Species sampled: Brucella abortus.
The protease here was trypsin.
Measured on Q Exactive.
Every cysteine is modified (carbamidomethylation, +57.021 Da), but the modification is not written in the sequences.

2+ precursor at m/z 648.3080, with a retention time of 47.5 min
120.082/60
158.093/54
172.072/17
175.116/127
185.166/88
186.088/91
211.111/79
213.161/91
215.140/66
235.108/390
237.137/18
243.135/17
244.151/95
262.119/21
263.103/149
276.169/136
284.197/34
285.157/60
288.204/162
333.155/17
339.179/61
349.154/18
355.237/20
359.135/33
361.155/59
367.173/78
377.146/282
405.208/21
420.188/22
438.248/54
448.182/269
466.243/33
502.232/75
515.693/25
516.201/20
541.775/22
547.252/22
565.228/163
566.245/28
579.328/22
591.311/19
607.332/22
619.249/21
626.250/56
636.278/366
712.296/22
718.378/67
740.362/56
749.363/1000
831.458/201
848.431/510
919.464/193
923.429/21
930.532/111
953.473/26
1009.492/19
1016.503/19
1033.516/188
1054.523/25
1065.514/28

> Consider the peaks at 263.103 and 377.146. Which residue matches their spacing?
The distance between the peaks is 114.043, which fits the residue mass of asparagine (N), 114.043.

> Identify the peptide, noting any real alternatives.
DFNAVIACETR
Estimated confidence: 0.99

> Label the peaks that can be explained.
120.082 → F immonium
158.093 → y_1-NH3
185.166 → int. VI-CO
186.088 → int. NA
213.161 → int. VI
235.108 → a_2
262.119 → int. FN
263.103 → b_2
276.169 → y_2
284.197 → int. AVI
285.157 → int. NAV
333.155 → int. FNA
349.154 → a_3
355.237 → int. AVIA
359.135 → b_3-H2O
377.146 → b_3
405.208 → y_3
420.188 → a_4
448.182 → b_4
547.252 → b_5
619.249 → y_5-NH3
636.278 → y_5
749.363 → y_6
848.431 → y_7
919.464 → y_8
1033.516 → y_9
Probable co-eluting peptide: TGAHVLSLDDLR/2 at m/z 648.85, with y_2 288.204, b_4 367.173, b_5 466.243, b_6 579.328, y_6 718.378, y_7 831.458, y_8 930.532, b_10 1009.492